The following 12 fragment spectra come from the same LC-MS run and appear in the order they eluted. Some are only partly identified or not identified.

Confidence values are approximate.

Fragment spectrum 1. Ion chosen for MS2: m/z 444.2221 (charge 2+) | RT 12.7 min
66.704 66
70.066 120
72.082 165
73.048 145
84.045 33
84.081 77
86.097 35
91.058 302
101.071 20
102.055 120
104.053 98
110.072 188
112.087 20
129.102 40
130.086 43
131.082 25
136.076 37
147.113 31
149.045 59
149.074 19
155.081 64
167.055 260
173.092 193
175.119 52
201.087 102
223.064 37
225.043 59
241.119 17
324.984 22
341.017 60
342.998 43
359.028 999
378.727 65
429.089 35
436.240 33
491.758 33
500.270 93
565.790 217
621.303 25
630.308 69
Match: unidentified

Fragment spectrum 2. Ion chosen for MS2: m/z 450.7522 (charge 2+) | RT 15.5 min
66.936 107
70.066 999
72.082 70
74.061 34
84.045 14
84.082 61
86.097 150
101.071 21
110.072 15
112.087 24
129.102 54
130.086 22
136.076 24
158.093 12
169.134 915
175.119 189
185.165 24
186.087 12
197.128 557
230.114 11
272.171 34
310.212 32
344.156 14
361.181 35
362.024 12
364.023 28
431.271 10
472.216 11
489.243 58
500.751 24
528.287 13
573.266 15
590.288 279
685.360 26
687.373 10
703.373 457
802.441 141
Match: unknown

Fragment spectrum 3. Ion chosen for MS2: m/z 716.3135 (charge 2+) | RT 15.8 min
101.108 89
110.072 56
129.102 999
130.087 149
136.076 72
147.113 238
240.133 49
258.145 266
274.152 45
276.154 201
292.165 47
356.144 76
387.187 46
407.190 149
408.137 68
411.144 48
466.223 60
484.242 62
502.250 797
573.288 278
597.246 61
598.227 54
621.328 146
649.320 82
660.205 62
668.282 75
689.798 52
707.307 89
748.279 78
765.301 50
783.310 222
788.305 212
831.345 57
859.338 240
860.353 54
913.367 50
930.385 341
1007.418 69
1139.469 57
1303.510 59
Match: no reliable match

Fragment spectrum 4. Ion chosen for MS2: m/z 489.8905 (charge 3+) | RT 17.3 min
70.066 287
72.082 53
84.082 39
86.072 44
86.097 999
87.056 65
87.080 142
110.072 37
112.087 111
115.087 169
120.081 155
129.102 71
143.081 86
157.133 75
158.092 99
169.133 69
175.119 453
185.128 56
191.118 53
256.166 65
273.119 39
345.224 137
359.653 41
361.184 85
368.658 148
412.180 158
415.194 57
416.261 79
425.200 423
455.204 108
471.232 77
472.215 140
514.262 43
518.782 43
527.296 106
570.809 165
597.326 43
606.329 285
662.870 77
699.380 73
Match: unidentified

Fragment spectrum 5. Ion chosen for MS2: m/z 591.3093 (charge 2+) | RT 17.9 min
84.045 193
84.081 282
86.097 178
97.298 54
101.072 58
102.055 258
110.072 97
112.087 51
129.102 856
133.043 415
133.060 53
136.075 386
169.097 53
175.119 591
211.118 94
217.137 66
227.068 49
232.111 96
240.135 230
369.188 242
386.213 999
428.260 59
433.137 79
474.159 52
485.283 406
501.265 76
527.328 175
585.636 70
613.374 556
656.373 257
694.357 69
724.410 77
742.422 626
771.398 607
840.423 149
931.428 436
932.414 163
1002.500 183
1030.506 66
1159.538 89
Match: none found
Several fragments fit a peptide of similar m/z: ARVTVEDC[+57.0215]VEKVPNR, charge 3, m/z 591.31; its peaks: 175.119 (y1) | 386.213 (y3) | 428.260 (b4) | 485.283 (y4) | 527.328 (b5) | 613.374 (y5) | 656.373 (b6) | 742.422 (y6) | 771.398 (b7) | 931.428 (b8) | 1030.506 (b9) | 1159.538 (b10)

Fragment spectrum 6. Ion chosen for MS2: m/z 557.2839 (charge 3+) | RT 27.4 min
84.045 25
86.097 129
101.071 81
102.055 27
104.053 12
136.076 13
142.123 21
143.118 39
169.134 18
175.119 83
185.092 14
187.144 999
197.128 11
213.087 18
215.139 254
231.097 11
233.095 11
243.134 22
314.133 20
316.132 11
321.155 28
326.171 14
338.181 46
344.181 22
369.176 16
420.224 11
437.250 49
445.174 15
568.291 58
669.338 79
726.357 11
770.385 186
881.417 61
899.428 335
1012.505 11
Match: no confident match
Several fragments fit a peptide of similar m/z: TLETTMVYR, charge 2, m/z 557.28; its peaks: 175.119 (y1) | 215.139 (b2) | 338.181 (y2) | 344.181 (b3) | 437.250 (y3) | 568.291 (y4) | 669.338 (y5) | 770.385 (y6) | 899.428 (y7)

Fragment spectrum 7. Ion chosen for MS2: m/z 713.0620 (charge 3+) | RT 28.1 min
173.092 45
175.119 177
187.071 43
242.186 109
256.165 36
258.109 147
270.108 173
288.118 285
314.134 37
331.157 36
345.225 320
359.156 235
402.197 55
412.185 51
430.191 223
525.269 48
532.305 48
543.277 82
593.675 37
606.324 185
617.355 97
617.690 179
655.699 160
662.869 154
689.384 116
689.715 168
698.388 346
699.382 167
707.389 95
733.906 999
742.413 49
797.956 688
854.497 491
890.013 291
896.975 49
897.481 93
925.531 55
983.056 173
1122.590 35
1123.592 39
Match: ARNVMIGRTWPIWPNAVR
Confidence in the match: toss-up
What each peak is: 698.388 (b12^2+) | 345.225 (y3) | 175.119 (y1) | 689.384 (b12-H2O^2+) | 707.389 (prec-NH3^3+) | 897.481 (b15^2+ iso1) | 896.975 (b15^2+)

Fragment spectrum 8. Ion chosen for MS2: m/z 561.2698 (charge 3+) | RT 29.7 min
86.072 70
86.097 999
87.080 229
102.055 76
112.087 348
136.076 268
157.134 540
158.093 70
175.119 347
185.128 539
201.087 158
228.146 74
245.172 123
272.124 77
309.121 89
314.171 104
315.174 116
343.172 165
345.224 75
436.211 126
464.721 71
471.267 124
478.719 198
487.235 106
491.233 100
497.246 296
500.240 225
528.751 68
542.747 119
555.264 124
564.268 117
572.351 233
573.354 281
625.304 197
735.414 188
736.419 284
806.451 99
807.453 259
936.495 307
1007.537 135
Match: none found
Several fragments fit a peptide of similar m/z: LAEAYGAVGIR, charge 2, m/z 560.31; its peaks: 175.119 (y1) | 185.128 (b2) | 314.171 (b3) | 345.224 (y3) | 572.351 (y6) | 735.414 (y7) | 806.451 (y8)

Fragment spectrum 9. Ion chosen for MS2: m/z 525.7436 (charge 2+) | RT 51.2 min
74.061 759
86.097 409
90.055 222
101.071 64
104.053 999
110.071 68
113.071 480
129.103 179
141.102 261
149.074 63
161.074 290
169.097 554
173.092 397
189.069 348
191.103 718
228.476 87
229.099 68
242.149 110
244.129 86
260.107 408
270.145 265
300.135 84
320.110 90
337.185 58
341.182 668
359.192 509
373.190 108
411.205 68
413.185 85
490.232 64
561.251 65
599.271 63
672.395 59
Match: none found

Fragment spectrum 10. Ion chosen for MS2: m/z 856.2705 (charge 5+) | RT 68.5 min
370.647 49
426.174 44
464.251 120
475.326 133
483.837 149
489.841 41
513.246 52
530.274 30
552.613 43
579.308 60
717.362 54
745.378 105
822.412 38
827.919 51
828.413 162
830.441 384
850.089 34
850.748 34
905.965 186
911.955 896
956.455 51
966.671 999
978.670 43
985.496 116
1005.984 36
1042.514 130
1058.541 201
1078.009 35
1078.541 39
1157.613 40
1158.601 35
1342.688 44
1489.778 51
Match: not identified

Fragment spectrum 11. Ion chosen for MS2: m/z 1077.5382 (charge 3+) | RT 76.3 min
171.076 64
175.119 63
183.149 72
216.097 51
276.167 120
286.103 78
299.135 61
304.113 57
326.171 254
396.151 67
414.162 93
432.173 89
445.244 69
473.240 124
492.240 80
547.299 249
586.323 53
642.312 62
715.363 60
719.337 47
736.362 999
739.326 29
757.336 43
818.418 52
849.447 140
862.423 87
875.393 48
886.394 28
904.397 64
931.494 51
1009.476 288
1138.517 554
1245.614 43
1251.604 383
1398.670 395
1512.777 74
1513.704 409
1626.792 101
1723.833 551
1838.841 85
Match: TLSGNNPFNGATVMNLSPAVAQDLGVDPFAGR
Confidence in the match: toss-up
What each peak is: 547.299 (y5) | 473.240 (b5) | 1512.777 (y15) | 175.119 (y1) | 818.418 (y8) | 931.494 (y9) | 1245.614 (y12)
Further peaks fit a co-eluting peptide: GASTDPLDFIEC[+57.0215]IPFSETR, charge 2, m/z 1078.00; its peaks: 216.097 (b3) | 276.167 (y2) | 432.173 (b5) | 492.240 (y4) | 642.312 (b7) | 736.362 (y6) | 757.336 (b8) | 849.447 (y7) | 1009.476 (y8) | 1138.517 (y9) | 1251.604 (y10) | 1398.670 (y11) | 1513.704 (y12) | 1626.792 (y13) | 1723.833 (y14)

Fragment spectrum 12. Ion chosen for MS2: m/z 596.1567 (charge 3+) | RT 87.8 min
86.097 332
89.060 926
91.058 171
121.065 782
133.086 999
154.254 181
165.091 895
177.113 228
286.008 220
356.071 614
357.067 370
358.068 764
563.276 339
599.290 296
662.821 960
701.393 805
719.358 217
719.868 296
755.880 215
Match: no confident match

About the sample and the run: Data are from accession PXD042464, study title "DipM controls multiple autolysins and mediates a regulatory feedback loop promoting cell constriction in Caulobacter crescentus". Source species: Caulobacter vibrioides. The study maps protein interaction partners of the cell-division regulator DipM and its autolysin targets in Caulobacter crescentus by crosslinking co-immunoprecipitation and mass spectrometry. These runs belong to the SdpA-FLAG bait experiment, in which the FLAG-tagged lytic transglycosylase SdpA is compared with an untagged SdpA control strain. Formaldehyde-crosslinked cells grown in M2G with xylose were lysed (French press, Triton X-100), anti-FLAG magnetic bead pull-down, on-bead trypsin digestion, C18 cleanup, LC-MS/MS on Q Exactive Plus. Experimental condition: strain: NA1000 derivative; material: cells; extract: anti-FLAG co-immunoprecipitation after formaldehyde crosslinking. Proteins were proteolysed with trypsin. Data were collected with HCD fragmentation on Q Exactive Plus.